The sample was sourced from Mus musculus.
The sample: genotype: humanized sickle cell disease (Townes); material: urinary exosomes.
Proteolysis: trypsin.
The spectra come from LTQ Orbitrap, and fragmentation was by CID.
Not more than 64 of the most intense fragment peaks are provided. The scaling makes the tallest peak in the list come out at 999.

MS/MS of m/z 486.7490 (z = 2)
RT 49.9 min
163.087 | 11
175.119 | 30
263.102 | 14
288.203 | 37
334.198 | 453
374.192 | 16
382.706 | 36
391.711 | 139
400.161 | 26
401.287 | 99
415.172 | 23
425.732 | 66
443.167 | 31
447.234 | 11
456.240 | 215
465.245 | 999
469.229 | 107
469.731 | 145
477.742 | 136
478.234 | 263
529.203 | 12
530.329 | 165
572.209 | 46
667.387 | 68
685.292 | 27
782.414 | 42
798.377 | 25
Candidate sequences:
1. [Carbamyl]-FDHLEIR	0.50
2. [Carbamyl]-FDHELIR	0.35
Fragment assignments (top candidate): a1 at 163.087, y1 at 175.119, y2 at 288.203, y5^2 at 334.198, y6-H2O^2 at 382.706, y6^2 at 391.711, a3 at 415.172, b3 at 443.167, p-H2O^2 at 477.742, p-NH3^2 at 478.234, y4 at 530.329, y5 at 667.387, b5 at 685.292, y6 at 782.414, b6 at 798.377